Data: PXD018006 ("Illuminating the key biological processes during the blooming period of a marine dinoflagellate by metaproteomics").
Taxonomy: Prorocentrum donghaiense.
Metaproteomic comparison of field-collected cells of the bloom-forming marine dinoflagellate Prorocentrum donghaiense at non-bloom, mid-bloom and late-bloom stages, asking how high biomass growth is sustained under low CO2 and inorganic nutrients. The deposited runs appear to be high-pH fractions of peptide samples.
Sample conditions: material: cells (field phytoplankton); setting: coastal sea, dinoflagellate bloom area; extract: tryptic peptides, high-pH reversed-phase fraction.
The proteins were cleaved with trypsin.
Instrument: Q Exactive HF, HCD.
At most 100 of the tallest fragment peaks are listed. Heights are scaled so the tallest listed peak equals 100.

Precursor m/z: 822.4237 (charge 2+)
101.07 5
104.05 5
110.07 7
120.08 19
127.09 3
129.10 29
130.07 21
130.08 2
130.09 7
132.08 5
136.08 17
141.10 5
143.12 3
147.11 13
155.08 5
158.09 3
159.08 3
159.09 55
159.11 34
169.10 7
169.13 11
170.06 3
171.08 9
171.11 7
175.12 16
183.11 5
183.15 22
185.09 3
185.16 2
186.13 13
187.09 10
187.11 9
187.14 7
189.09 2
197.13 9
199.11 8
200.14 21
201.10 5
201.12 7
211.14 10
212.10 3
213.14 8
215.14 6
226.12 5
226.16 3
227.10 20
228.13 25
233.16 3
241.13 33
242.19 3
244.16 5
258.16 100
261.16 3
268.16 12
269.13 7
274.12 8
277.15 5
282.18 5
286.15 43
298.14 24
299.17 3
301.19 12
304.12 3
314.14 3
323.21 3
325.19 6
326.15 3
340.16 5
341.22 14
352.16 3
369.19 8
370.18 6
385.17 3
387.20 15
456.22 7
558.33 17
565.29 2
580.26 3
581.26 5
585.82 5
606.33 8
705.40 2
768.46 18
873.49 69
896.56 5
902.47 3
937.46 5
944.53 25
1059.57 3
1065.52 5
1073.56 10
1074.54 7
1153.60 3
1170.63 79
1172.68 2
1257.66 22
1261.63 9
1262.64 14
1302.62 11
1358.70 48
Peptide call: WVTSPEAPAVFNGLR - probable
Modifications: none
Chemical formula: C76H114N20O21
Intensity explained: 54%
Protein: Glutamate-1-semialdehyde 2,1-aminomutase (PCOR1329_LOCUS64582, A0ABN9W6U4)
Position in protein: 287-301
Identified fragments: 175.12 y1; 606.33 y5; 705.40 y6; 873.49 y8; 944.53 y9; 1073.56 y10; 1170.63 y11; 585.82 y11^2+; 1257.66 y12; 1358.70 y13; 286.15 b2; 387.20 b3; 158.09 y1-NH3; 1153.60 y11-NH3; 369.19 b3-H2O; 456.22 b4-H2O; 258.16 a2; 141.10 internal AP-CO; 143.12 internal AV-CO; 169.10 internal AP; 171.08 internal TS-H2O; 171.11 internal AV; 183.11 internal VT-H2O; 185.09 internal SP; 189.09 internal TS; 199.11 internal PE-CO; 201.12 internal VT; 227.10 internal PE; 268.16 internal PAV; 298.14 internal PEA; 314.14 internal SPE; 385.17 internal SPEA; 565.29 internal PEAPAV; 120.08 imm F; 159.09 imm W